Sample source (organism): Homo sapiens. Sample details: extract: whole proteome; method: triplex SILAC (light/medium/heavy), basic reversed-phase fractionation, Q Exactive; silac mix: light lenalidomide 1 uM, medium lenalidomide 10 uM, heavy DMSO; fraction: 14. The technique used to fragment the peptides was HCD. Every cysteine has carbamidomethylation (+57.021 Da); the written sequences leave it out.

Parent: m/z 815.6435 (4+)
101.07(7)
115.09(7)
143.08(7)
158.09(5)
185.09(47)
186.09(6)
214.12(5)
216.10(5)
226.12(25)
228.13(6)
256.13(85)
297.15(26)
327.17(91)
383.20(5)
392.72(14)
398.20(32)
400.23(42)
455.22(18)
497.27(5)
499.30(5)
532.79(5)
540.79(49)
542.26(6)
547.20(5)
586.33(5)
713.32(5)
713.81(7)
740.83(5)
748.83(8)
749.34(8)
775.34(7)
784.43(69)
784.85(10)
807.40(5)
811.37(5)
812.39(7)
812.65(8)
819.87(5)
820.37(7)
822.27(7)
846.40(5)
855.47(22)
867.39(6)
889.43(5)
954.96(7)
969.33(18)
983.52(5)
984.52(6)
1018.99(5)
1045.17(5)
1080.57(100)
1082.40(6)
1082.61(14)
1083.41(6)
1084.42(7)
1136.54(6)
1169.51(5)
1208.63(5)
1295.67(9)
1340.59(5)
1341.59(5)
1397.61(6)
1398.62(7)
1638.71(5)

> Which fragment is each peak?
400.23  y4
499.30  y5 +V
586.33  y6 +S
784.43  y8 +PT
392.72  y8^2
855.47  y9 +A
983.52  y10 +Q
1080.57  y11 +P
540.79  y11^2
1208.63  y12 +Q
1295.67  y13 +S
185.09  b2 +[Acetyl]-AA
256.13  b3 +A
327.17  b4 +A
398.20  b5 +A
455.22  b6 +G
158.09  y1-NH3
383.20  y4-NH3
867.39  b19-H2O^2
228.13  a3
115.09  AA-CO internal
143.08  AA internal
214.12  AAA internal
216.10  SQ internal
226.12  QP internal
297.15  PQA internal
101.07  imm Q

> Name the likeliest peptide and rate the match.
[Acetyl]-AAAAAGSGTPREEEGPAGEAAASQPQAPTSVPGAR
Posterior probability: 99%